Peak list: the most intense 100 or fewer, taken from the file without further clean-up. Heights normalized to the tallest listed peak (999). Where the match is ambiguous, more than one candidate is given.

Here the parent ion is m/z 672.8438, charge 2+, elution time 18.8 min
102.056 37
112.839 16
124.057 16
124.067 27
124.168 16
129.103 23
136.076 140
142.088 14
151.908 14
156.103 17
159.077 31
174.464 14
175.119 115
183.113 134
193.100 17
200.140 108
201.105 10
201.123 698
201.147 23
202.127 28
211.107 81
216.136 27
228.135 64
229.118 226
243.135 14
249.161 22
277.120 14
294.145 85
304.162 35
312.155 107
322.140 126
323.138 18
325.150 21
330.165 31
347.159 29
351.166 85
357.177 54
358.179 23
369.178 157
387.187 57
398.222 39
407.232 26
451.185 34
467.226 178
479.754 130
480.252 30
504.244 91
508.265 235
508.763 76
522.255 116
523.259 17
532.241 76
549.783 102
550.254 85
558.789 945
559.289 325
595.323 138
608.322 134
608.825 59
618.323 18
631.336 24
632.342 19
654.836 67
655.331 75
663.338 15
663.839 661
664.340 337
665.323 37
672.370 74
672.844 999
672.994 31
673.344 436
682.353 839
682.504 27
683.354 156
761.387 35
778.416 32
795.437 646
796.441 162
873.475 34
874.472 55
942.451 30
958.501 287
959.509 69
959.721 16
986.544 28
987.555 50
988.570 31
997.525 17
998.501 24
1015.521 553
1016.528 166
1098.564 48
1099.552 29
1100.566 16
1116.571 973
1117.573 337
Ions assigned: 175.12: y1 +R, 304.16: y2 +E, 467.23: y3 +Y, 595.32: y4 +K, 682.35: y5 +S, 795.44: y6 +I, 398.22: y6^2, 958.50: y7 +Y, 479.75: y7^2, 1015.52: y8 +G, 508.27: y8^2, 1116.57: y9 +T, 558.79: y9^2, 608.32: y10^2 +V, 229.12: b2 +EV, 330.17: b3 +T, 387.19: b4 +G, 550.25: b5 +Y, 663.34: b6 +I, 665.32: y5-NH3, 778.42: y6-NH3, 998.50: y8-NH3, 1098.56: y9-H2O, 1099.55: y9-NH3, 549.78: y9-H2O^2, 211.11: b2-H2O, 312.16: b3-H2O, 369.18: b4-H2O, 532.24: b5-H2O, 102.06: a1, 201.12: a2, 522.26: a5, 663.84: p-H2O^2, 672.84: p^2, 159.08: TG internal, 216.14: SK internal, 322.14: TGY internal, 136.08: immonium Y, 202.13: a2 isotope, 480.25: y7^2 isotope, 508.76: y8^2 isotope, 523.26: a5 isotope, 559.29: y9^2 isotope, 608.83: y10^2 isotope, 664.34: p-H2O^2 isotope, 673.34: p^2 isotope, 683.35: y5 isotope, 796.44: y6 isotope, 959.51: y7 isotope, 1016.53: y8 isotope, 1117.57: y9 isotope
Best match: EVTGYISKYER
Est. probability: 0.99
Competing matches: none found
Modifications: none | Elemental formula: C60H93N15O20 | Mass error: +0.7 ppm | Bonds covered: 10 of 10 | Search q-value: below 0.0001 | Protein's organism: Methanococcus maripaludis | Observed mass: 1343.673 Da | Order taken from the database: none

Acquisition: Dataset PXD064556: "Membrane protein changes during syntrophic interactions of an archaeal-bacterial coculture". The study's record names Nitratidesulfovibrio vulgaris str. Hildenborough and Methanococcus maripaludis S2. The digest was prepared with trypsin. Setup: Orbitrap Exploris 480, HCD.